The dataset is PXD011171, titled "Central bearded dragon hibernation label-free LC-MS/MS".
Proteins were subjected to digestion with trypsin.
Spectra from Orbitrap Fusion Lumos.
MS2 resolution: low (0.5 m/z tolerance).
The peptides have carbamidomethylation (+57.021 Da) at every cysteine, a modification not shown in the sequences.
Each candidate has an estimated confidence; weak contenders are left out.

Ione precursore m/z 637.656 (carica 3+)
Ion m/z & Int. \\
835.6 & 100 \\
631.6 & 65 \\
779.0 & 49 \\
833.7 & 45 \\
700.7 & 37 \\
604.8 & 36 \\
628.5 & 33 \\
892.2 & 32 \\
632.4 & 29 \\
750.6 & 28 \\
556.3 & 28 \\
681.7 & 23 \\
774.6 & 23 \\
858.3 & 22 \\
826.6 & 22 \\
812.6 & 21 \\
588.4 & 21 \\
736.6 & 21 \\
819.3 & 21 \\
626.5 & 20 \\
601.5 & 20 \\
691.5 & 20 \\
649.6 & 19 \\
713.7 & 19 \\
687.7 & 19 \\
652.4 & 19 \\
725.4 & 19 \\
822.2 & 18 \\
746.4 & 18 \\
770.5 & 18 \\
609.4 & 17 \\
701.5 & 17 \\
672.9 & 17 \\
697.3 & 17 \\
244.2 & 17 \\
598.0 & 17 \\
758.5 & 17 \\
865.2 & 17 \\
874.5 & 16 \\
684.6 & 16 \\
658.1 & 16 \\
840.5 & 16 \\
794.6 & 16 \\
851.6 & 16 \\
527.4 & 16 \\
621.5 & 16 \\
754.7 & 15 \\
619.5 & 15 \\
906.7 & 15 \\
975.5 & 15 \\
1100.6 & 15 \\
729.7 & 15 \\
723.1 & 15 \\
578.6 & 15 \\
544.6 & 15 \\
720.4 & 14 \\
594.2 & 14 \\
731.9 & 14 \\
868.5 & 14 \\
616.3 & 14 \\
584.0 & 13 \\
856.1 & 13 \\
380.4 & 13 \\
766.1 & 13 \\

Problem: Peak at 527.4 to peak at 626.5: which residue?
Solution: The residue matching the gap of 99.1 is valine (V), residue mass 99.1.

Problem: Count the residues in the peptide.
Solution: A total of 18 residues.

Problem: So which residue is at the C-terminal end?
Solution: The residue is lysine (K).

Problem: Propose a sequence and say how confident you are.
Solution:
1. KILGVGGEDDDGEVHRSK (high, 99%)

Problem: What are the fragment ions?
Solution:
ion	m/z
y4+	527.4
y5+	626.5
y7+	812.6
y13++	700.7
y14++	750.6
y15++	779.0
y16++	835.6
y17++	892.2
y5-NH3+	609.4
parent-H2O+++	631.6

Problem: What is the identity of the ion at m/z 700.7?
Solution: Peak at m/z 700.7, assigned y13++: the last 13 residues (GGEDDDGEVHRSK), charge 2+.

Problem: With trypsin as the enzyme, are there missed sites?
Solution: n = 2; after K1 and R16.